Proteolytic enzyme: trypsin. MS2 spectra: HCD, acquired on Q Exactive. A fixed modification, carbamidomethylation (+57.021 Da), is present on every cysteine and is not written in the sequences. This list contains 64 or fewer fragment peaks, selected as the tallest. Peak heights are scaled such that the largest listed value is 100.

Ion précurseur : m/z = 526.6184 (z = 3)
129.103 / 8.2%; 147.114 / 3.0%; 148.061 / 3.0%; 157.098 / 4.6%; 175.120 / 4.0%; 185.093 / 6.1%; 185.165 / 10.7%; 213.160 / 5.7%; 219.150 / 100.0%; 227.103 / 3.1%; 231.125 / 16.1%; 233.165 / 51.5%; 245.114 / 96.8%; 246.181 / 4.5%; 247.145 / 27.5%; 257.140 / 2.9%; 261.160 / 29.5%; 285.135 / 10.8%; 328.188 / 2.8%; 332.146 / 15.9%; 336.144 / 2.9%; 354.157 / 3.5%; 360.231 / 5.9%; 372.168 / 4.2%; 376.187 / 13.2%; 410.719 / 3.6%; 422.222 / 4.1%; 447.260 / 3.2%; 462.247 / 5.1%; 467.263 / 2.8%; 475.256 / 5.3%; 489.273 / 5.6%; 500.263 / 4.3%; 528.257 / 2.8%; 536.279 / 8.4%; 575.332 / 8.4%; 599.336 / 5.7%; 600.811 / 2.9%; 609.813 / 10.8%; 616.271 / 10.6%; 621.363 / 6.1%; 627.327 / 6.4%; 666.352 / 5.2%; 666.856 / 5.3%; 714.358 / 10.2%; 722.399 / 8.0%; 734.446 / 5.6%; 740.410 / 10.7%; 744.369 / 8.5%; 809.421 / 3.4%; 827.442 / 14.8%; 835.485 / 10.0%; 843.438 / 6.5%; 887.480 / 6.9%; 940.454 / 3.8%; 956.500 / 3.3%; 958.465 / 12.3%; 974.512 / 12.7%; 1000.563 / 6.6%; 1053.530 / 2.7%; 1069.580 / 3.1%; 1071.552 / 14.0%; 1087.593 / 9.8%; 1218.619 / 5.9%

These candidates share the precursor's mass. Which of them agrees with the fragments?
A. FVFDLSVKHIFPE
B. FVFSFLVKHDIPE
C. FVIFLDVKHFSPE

C = FVIFLDVKHFSPE.

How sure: almost certain
Ion assignments: 148.061 (y1) | 157.098 (internal SP-CO) | 185.093 (internal SP) | 185.165 (internal VI-CO) | 213.160 (internal VI) | 219.150 (a2) | 227.103 (y2-H2O) | 233.165 (internal IF-CO) | 245.114 (y2) | 247.145 (b2) | 257.140 (internal HF-CO) | 261.160 (internal IF) | 285.135 (internal HF) | 328.188 (internal LDV) | 332.146 (y3) | 354.157 (internal HFS-H2O) | 360.231 (b3) | 372.168 (internal HFS) | 376.187 (internal FLD) | 422.222 (y7 2+) | 475.256 (internal FLDV) | 489.273 (internal IFLD) | 500.263 (internal KHFS) | 536.279 (y9 2+) | 600.811 (y10-H2O 2+) | 609.813 (y10 2+) | 616.271 (y5) | 666.352 (y11 2+) | 666.856 (y11 2+ 13C) | 744.369 (y6) | 843.438 (y7) | 940.454 (y8-H2O) | 958.465 (y8) | 1053.530 (y9-H2O) | 1071.552 (y9) | 1218.619 (y10)